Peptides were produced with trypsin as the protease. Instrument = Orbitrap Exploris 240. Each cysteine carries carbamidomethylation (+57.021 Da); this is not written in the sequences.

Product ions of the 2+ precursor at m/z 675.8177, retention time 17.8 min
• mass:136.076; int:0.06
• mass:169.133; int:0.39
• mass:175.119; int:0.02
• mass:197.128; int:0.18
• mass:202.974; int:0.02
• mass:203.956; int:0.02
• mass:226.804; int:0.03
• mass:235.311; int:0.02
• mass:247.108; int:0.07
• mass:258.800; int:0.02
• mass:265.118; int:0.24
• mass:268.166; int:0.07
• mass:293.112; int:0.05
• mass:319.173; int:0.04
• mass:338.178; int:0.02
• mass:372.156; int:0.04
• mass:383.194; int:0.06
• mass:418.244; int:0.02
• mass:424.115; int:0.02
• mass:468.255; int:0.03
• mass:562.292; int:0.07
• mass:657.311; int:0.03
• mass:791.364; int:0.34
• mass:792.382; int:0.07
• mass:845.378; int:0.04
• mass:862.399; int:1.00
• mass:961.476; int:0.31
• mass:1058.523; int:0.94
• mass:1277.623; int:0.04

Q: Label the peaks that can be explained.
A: y1 +R = 175.12, y3 +SG = 319.17, y4 +V = 418.24, y6 +GS = 562.29, y8 +DN = 791.36, y9 +A = 862.40, y10 +V = 961.48, y11 +P = 1058.52, b2 +EY = 293.11, y9-NH3 = 845.38, b3-H2O = 372.16, a2 = 265.12, int. PV-CO = 169.13, int. PV = 197.13, int. PVA = 268.17, int. PVAD = 383.19, Imm-Y = 136.08

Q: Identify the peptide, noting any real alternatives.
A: {"EYPVADNGSVSGR": 0.99}

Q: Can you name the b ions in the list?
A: b2.

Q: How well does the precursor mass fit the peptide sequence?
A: A theoretical m/z of 675.8179 puts the error at -0.2 ppm.